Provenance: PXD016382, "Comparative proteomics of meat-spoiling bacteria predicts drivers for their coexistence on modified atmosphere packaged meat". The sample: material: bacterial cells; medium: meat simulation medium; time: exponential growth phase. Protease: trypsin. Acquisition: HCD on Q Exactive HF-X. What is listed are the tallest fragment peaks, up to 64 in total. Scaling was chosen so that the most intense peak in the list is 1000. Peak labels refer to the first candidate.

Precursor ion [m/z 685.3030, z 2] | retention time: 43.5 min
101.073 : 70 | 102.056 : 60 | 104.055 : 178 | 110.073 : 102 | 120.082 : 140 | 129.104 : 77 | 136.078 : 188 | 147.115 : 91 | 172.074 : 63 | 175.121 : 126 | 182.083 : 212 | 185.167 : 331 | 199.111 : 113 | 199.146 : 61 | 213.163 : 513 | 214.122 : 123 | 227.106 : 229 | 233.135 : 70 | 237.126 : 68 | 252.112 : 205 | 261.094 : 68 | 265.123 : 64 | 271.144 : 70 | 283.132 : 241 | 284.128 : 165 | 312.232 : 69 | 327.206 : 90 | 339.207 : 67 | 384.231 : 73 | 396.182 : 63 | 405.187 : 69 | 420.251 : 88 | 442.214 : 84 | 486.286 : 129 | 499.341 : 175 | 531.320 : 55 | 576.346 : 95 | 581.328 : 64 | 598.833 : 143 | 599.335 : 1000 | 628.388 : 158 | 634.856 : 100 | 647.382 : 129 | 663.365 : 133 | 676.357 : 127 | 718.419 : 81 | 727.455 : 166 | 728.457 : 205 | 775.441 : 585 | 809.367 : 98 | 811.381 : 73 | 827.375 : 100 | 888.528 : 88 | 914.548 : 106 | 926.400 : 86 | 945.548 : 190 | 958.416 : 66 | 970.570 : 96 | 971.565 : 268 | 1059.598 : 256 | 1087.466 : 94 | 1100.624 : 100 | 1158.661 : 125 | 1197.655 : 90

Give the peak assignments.
- 182.08: y1 +Y
- 283.13: y2 +T
- 252.11: b2 +HN
- 827.38: b7
- 958.42: b8 +M
- 1087.47: b9 +E
- 265.12: y2-H2O
- 809.37: b7-H2O
- 405.19: b7-H2O^2
- 102.06: immonium E
- 104.06: immonium M
- 110.07: immonium H
- 120.08: immonium F
- 136.08: immonium Y

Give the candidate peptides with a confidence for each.
HNPEFTTMETY
Confidence: very strong

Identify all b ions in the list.
b2, b7, b8 and b9.

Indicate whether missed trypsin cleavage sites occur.
Missed cleavages: none.

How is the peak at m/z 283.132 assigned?
The peak at m/z 283.132 belongs to y2, i.e. the last 2 residues (TY), charge 1+.

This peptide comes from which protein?
Lysine--tRNA ligase (lysS, A0AB35G1K0, Leuconostoc gelidum), residues 263 to 273 (shared; other genes: 1).